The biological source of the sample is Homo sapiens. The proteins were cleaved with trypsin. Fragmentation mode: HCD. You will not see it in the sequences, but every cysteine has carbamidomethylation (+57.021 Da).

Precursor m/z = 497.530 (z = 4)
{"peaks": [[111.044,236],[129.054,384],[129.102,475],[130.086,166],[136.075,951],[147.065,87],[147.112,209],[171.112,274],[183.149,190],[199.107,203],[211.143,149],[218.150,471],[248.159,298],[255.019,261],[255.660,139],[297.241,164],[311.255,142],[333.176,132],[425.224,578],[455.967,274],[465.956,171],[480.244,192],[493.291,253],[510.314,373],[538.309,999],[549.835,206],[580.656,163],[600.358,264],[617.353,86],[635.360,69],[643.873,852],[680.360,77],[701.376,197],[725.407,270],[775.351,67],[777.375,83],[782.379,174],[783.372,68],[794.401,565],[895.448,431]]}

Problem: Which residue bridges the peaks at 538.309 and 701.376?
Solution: Gap: 163.067 | Match: tyrosine (Y) | Residue mass: 163.063

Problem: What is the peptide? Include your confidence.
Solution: RPGNIYSTLKRPQVETK (99%)

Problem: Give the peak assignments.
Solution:
- 129.102: y_1-H2O
- 130.086: y_1-NH3
- 136.075: Imm-Y
- 147.112: y_1
- 248.159: y_2
- 425.224: b_4
- 493.291: y_8++
- 510.314: a_5
- 538.309: b_5
- 549.835: y_9++
- 580.656: b_15+++
- 600.358: y_10++
- 635.360: b_11-NH3++
- 643.873: b_11++
- 701.376: b_6
- 725.407: y_12++

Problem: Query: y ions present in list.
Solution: y1, y2, y8, y9, y10 and y12.